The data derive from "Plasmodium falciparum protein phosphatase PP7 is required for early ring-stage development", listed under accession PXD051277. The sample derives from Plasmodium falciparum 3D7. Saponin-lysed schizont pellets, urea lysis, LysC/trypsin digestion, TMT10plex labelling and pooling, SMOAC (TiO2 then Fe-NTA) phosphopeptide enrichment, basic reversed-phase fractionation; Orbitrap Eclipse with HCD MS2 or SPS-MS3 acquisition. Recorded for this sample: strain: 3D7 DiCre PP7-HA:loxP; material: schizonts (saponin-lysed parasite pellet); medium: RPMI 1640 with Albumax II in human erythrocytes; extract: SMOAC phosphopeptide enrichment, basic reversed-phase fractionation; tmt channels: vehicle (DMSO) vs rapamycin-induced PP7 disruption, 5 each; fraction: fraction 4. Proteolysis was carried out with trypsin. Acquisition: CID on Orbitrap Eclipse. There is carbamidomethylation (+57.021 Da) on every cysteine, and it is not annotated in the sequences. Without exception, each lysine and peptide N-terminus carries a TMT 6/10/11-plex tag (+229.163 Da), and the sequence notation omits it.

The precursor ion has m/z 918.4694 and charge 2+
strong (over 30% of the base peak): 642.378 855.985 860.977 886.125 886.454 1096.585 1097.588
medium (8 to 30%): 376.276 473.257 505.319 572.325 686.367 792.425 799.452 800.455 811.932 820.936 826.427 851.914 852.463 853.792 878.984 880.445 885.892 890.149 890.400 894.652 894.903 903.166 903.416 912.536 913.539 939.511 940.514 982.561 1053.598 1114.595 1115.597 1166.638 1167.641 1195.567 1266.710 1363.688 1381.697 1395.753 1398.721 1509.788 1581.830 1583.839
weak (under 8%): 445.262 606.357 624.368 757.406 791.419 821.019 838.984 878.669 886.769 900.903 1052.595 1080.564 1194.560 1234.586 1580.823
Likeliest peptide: NEVNLIS[Phospho]DHEK (99%)
PTMs: phosphorylation on S7 | Formula: C70[13C]8H129N18[15N]2O28P | Precursor error: +0.6 ppm | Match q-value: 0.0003 | Protein match: HECT-type E3 ubiquitin transferase (PF3D7_0704600, C0H4K6) | Protein positions: 1624-1634 | Organism: Plasmodium falciparum
Peak identities:
376.28 y1
445.26 a2
473.26 b2
505.32 y2
572.33 b3
624.37 y3-H2O
642.38 y3
686.37 b4
757.41 y4
799.45 b5
826.43 y5-H3PO4
912.54 b6
913.54 b6 iso1
939.51 y6-H3PO4
1052.60 y7-H3PO4
1053.60 y7-H3PO4 iso1
1096.59 b8-H3PO4
1166.64 y8-H3PO4
1194.56 b8
1363.69 y9